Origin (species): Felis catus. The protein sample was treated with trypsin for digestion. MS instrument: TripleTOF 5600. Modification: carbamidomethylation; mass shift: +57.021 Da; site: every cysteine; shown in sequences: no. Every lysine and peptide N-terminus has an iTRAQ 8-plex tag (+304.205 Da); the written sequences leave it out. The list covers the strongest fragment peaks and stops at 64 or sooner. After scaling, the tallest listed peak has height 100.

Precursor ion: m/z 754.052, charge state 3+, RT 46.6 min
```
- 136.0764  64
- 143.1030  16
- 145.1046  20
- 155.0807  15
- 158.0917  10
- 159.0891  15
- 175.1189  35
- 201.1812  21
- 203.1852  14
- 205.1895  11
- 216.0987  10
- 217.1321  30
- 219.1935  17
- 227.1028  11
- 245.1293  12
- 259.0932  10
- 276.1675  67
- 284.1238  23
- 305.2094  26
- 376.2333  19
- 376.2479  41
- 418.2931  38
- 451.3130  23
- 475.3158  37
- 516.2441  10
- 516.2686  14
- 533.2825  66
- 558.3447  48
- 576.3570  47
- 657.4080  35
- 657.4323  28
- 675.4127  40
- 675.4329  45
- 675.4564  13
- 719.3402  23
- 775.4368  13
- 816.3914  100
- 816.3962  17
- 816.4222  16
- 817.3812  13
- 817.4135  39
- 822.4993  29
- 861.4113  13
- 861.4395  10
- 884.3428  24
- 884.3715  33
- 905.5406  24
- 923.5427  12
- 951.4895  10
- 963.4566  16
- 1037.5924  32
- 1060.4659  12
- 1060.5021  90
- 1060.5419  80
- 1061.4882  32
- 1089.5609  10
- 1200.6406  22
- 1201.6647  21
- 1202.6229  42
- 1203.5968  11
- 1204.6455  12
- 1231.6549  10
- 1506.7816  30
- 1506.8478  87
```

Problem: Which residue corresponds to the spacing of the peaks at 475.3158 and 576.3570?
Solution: The residue matching the gap of 101.0412 is threonine (T), residue mass 101.0477.

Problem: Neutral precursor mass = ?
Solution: Neutral mass = 3 × (m/z − 1.00728) = 2259.134 Da.

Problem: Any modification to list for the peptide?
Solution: No, there is none to report.

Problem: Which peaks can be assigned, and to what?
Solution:
  175.1189 y1
  533.2825 y4
  719.3402 y6
  816.3962 y7
  963.4566 y8
  1060.5021 y9
  376.2479 b1
  475.3158 b2
  576.3570 b3
  675.4329 b4
  822.4993 b5
  923.5427 b6
  1037.5924 b7
  1200.6406 b8
  158.0917 y1-NH3
  558.3447 b3-H2O
  657.4323 b4-H2O
  905.5406 b6-H2O
  284.1238 int. PGE
  136.0764 Imm-Y
  305.2094 tag ion

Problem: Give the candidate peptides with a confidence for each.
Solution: AVTVFTNYPFPGEPFNR, high

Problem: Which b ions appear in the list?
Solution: b1, b2, b3, b4, b5, b6, b7 and b8.